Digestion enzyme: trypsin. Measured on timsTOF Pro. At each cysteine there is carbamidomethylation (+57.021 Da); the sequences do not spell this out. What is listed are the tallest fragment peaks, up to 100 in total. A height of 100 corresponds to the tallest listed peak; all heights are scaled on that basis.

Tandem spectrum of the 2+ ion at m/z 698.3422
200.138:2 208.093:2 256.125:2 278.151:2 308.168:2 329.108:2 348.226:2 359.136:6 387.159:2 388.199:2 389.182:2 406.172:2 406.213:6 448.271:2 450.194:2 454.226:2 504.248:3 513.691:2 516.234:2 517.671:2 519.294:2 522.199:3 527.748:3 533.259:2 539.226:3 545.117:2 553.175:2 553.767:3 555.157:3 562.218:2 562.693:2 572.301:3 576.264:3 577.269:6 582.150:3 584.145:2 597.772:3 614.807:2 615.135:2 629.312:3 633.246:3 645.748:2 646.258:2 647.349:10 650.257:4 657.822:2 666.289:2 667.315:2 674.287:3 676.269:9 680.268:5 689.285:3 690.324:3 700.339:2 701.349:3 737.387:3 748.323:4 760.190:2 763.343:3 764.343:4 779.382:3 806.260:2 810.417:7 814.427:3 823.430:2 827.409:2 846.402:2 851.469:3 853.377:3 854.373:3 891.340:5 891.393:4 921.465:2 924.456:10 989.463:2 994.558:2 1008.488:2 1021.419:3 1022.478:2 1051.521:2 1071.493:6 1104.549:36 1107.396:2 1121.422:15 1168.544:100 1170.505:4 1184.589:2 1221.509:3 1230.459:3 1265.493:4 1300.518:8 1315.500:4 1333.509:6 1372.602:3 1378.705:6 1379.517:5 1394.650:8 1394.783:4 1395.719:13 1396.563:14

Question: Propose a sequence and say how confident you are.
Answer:
1. NIPM(+15.99)NYQIQMK	0.99

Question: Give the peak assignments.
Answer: 200.138: a_2, 278.151: y_2, 359.136: int(PM(+15.99)N), 388.199: y_3-H2O, 389.182: y_3-NH3, 406.172: int(NYQ), 406.213: y_3, 454.226: y_7-NH3(2+), 519.294: y_4, 522.199: int(PM(+15.99)NY), 576.264: y_9-NH3(2+), 647.349: y_5, 650.257: int(PM(+15.99)NYQ), 763.343: int(PM(+15.99)NYQI), 810.417: y_6, 924.456: y_7, 1071.493: y_8, 1104.549: y_9-CH4SO, 1168.544: y_9

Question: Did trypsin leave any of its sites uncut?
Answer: Missed cleavages: none.